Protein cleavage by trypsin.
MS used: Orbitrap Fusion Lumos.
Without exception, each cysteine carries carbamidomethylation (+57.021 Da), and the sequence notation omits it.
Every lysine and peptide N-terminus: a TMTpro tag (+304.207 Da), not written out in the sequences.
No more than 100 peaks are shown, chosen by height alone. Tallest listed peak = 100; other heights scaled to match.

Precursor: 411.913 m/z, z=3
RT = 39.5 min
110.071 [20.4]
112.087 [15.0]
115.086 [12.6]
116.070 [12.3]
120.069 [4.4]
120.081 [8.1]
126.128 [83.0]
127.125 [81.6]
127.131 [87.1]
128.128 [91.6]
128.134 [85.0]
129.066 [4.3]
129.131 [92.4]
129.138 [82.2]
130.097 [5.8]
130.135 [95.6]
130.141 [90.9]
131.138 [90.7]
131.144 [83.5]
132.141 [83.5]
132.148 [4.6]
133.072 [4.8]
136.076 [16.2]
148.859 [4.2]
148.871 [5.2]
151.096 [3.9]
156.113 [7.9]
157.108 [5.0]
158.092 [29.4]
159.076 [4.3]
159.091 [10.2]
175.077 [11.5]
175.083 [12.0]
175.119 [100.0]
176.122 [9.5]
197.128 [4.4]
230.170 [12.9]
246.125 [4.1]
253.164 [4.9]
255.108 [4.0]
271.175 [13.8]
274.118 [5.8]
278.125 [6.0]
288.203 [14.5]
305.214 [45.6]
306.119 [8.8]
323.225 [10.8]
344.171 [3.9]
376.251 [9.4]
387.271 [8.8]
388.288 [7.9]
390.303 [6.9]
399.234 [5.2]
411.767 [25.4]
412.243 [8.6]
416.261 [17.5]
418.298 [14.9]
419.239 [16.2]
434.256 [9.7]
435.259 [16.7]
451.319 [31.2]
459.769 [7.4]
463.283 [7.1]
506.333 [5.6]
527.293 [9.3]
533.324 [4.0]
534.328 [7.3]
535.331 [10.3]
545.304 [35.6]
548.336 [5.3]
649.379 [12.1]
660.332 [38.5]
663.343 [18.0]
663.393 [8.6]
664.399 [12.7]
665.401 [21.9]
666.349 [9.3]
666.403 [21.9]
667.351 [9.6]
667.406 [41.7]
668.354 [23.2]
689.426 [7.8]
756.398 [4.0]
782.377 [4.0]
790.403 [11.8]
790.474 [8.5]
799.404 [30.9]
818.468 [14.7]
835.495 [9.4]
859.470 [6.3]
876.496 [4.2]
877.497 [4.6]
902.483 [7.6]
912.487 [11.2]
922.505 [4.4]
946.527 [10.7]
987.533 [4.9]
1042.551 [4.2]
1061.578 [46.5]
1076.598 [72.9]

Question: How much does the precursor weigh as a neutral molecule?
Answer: It comes to 1232.717 Da, via (m/z − 1.00728) × 3.

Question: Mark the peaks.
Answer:
- y1 +R, 175.119
- y2 +L, 288.203
- y3 +Q, 416.261
- y4 +E, 545.304
- y5 +D, 660.332
- b1 +L, 418.298
- b3 +RD, 689.426
- b4 +E, 818.468
- b5 +Q, 946.527
- y1-H2O, 157.108
- y1-NH3, 158.092
- y2-NH3, 271.175
- y3-NH3, 399.234
- y4-H2O, 527.293
- y6-NH3, 799.404
- a1, 390.303
- a4, 790.474
- imm(R-NH3), 112.087
- cleaved tag, 305.214
- reporter, 126.128
- reporter, 127.125
- reporter, 127.131
- reporter, 128.128
- reporter, 128.134
- reporter, 129.131
- reporter, 129.138
- reporter, 130.135
- reporter, 130.141
- reporter, 131.138
- reporter, 131.144
- reporter, 132.141
- reporter, 132.148
- y1 iso1, 176.122

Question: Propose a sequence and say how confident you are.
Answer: LRDEQLR
Probability: 99%

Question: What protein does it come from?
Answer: Threonine--tRNA ligase 2, cytoplasmic (Tars3, Q8BLY2), residues 32 to 38.